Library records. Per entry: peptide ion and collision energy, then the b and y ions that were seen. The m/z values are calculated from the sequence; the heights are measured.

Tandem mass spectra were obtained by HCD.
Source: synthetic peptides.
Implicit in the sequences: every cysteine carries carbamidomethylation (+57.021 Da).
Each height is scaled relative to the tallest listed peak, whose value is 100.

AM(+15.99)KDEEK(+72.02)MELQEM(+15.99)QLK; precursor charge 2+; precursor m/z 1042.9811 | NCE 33
MZ 147.113 INT 88 y1
MZ 219.080 INT 68 b2
MZ 260.197 INT 51 y2
MZ 462.202 INT 53 b4
MZ 535.291 INT 51 y4
MZ 591.244 INT 48 b5
MZ 664.333 INT 36 y5
MZ 720.287 INT 49 b6
MZ 792.392 INT 91 y6
MZ 1034.519 INT 42 y8
MZ 1165.559 INT 100 y9
MZ 1180.486 INT 58 b9
MZ 1738.787 INT 42 y13

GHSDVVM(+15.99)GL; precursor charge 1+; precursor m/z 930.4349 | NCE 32
MZ 195.088 INT 39 b2
MZ 282.120 INT 17 b3
MZ 336.159 INT 26 y3
MZ 397.147 INT 57 b4
MZ 435.227 INT 6 y4
MZ 496.215 INT 100 b5
MZ 595.283 INT 78 b6
MZ 742.319 INT 26 b7

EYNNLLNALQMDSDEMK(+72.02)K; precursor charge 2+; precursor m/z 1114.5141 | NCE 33
MZ 147.113 INT 38 y1
MZ 293.113 INT 20 b2
MZ 347.229 INT 21 y2
MZ 407.156 INT 47 b3
MZ 521.199 INT 100 b4
MZ 634.283 INT 82 b5

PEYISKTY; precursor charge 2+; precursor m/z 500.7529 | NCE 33
MZ 182.081 INT 100 y1
MZ 227.103 INT 59 b2
MZ 283.129 INT 24 y2
MZ 390.166 INT 42 b3
MZ 410.216 INT 10 b7++
MZ 411.224 INT 15 y3
MZ 498.256 INT 25 y4
MZ 503.250 INT 9 b4
MZ 611.340 INT 15 y5
MZ 774.403 INT 27 y6
MZ 903.446 INT 12 y7

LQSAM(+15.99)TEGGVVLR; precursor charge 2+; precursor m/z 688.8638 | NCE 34
MZ 175.119 INT 59 y1
MZ 242.150 INT 72 b2
MZ 288.203 INT 36 y2
MZ 329.182 INT 26 b3
MZ 387.271 INT 14 y3
MZ 400.219 INT 5 b4
MZ 486.340 INT 3 y4
MZ 489.258 INT 4 y9++
MZ 543.361 INT 13 y5
MZ 568.292 INT 4 y11++
MZ 600.383 INT 67 y6
MZ 729.425 INT 41 y7
MZ 830.473 INT 69 y8
MZ 977.508 INT 33 y9
MZ 1048.546 INT 24 y10
MZ 1135.578 INT 100 y11

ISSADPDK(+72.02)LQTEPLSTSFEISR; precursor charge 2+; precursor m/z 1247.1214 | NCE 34
MZ 175.119 INT 24 y1
MZ 201.123 INT 9 b2
MZ 262.151 INT 13 y2
MZ 375.235 INT 9 y3
MZ 474.219 INT 11 b5
MZ 504.278 INT 11 y4
MZ 738.378 INT 9 y6
MZ 839.426 INT 12 y7
MZ 886.415 INT 15 b8
MZ 926.458 INT 19 y8
MZ 1136.595 INT 100 y10
MZ 1265.637 INT 21 y11
MZ 1366.685 INT 52 y12
MZ 1494.743 INT 33 y13
MZ 1607.828 INT 31 y14

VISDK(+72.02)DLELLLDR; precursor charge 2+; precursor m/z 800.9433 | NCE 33
MZ 175.119 INT 100 y1
MZ 213.160 INT 26 b2
MZ 290.146 INT 11 y2
MZ 300.192 INT 4 b3
MZ 403.230 INT 14 y3
MZ 516.314 INT 13 y4
MZ 629.398 INT 20 y5
MZ 758.441 INT 22 y6
MZ 871.525 INT 31 y7
MZ 986.552 INT 40 y8
MZ 1186.668 INT 19 y9
MZ 1301.695 INT 14 y10
MZ 1388.727 INT 76 y11

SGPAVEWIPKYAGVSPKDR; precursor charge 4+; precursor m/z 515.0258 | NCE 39
MZ 145.061 INT 11 b2
MZ 175.119 INT 35 y1
MZ 242.114 INT 11 b3
MZ 258.150 INT 21 y4++
MZ 290.146 INT 6 y2
MZ 301.666 INT 13 y5++
MZ 313.151 INT 5 b4
MZ 351.201 INT 4 y6++
MZ 379.711 INT 6 y7++
MZ 406.559 INT 15 y11+++
MZ 412.219 INT 2 b5
MZ 415.230 INT 3 y8++
MZ 418.241 INT 9 y3
MZ 496.762 INT 17 y9++
MZ 515.294 INT 100 y4
MZ 549.295 INT 2 y14+++
MZ 560.809 INT 18 y10++
MZ 582.318 INT 1 y15+++
MZ 602.326 INT 30 y5
MZ 609.336 INT 60 y11++
MZ 665.878 INT 6 y12++
MZ 701.394 INT 5 y6
MZ 758.416 INT 24 y7
MZ 758.917 INT 3 y13++
MZ 823.438 INT 4 y14++
MZ 829.453 INT 26 y8
MZ 992.516 INT 32 y9
MZ 1120.611 INT 4 y10
MZ 1217.664 INT 16 y11

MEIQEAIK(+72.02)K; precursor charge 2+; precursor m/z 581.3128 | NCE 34
MZ 147.113 INT 23 y1
MZ 261.090 INT 100 b2
MZ 347.229 INT 64 y2
MZ 374.174 INT 12 b3
MZ 394.729 INT 3 y6++
MZ 451.271 INT 5 y7++
MZ 460.313 INT 22 y3
MZ 531.350 INT 23 y4
MZ 660.393 INT 55 y5
MZ 788.451 INT 41 y6
MZ 901.535 INT 50 y7
MZ 1030.578 INT 14 y8

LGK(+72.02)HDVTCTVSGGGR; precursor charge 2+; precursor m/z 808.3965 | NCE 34
MZ 171.113 INT 12 b2
MZ 175.119 INT 94 y1
MZ 232.140 INT 9 y2
MZ 289.162 INT 18 y3
MZ 346.183 INT 32 y4
MZ 371.229 INT 100 b3
MZ 433.215 INT 65 y5
MZ 508.288 INT 50 b4
MZ 532.284 INT 32 y6
MZ 633.331 INT 37 y7
MZ 722.383 INT 57 b6
MZ 751.854 INT 47 y14++
MZ 823.431 INT 15 b7

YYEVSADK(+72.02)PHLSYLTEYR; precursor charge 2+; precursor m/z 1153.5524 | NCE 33
MZ 175.119 INT 93 y1
MZ 327.134 INT 49 b2
MZ 338.182 INT 21 y2
MZ 456.177 INT 44 b3
MZ 739.886 INT 15 y11++
MZ 931.452 INT 30 y7
MZ 1044.536 INT 18 y8
MZ 1278.648 INT 100 y10
MZ 1478.764 INT 26 y11
MZ 1751.860 INT 18 y14

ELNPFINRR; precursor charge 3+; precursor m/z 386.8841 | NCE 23
MZ 223.135 INT 1 y3++
MZ 243.134 INT 1 b2
MZ 279.677 INT 3 y4++
MZ 353.211 INT 6 y5++
MZ 401.738 INT 100 y6++
MZ 458.759 INT 53 y7++
MZ 515.301 INT 5 y8++

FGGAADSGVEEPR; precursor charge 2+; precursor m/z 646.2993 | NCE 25
MZ 175.119 INT 2 y1
MZ 205.097 INT 15 b2
MZ 262.119 INT 33 b3
MZ 272.172 INT 47 y2
MZ 333.156 INT 34 b4
MZ 401.214 INT 18 y3
MZ 404.193 INT 22 b5
MZ 480.225 INT 5 y9++
MZ 515.744 INT 2 y10++
MZ 519.220 INT 22 b6
MZ 530.257 INT 33 y4
MZ 544.254 INT 16 y11++
MZ 572.765 INT 15 y12++
MZ 606.252 INT 8 b7
MZ 629.325 INT 14 y5
MZ 663.273 INT 3 b8
MZ 686.347 INT 49 y6
MZ 762.342 INT 8 b9
MZ 773.379 INT 65 y7
MZ 888.406 INT 100 y8
MZ 891.384 INT 6 b10
MZ 959.443 INT 91 y9
MZ 1020.427 INT 13 b11
MZ 1030.480 INT 12 y10
MZ 1087.501 INT 18 y11
MZ 1144.523 INT 17 y12

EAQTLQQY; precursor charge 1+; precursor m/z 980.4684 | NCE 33
MZ 182.081 INT 67 y1
MZ 201.087 INT 12 b2
MZ 310.140 INT 53 y2
MZ 329.146 INT 100 b3
MZ 430.193 INT 98 b4
MZ 438.198 INT 33 y3
MZ 543.277 INT 56 b5
MZ 551.282 INT 7 y4
MZ 652.330 INT 7 y5
MZ 671.336 INT 23 b6
MZ 799.394 INT 9 b7
MZ 851.426 INT 2 y7